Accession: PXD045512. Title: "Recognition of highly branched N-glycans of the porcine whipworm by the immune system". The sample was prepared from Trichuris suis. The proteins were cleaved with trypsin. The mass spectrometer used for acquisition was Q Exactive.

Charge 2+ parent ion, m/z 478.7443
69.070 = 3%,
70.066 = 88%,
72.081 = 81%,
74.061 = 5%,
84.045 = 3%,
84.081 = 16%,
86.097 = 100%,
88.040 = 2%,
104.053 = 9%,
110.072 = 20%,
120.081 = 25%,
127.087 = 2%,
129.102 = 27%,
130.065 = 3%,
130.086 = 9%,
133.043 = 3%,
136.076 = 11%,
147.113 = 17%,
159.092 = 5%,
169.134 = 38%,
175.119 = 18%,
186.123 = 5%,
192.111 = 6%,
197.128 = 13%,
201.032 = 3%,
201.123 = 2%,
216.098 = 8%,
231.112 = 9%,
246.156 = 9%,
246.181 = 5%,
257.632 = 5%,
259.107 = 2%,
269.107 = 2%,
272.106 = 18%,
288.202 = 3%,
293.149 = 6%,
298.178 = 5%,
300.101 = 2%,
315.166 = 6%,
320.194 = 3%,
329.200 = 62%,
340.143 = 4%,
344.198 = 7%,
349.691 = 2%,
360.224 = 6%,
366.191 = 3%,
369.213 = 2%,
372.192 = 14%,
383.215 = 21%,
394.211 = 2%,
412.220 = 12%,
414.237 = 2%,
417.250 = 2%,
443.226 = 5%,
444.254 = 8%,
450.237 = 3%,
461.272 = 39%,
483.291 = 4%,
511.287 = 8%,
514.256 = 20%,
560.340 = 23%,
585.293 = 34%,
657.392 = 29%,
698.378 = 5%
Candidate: [Gln->pyro-Glu]-QFIAMHAR
Assignment confidence: firm
Modified residues: cyclisation to pyroglutamate on the N-terminus
Calculated mass: 955.4698 Da
Bond coverage: 6 of 7
Neutral mass: 955.474 Da
Residues whose order the peaks leave open: Q1-F2
Fragment matches: 84.05 (a1); 86.10 (imm L/I); 104.05 (imm M); 110.07 (imm H); 120.08 (imm F); 175.12 (y1); 231.11 (a2); 246.16 (y2); 257.63 (y4(2+)); 259.11 (b2); 293.15 (y5(2+)); 340.14 (AMH internal); 344.20 (a3); 349.69 (y6(2+)); 366.19 (y3-NH3); 372.19 (b3); 383.22 (y3); 443.23 (b4); 514.26 (y4); 585.29 (y5); 698.38 (y6)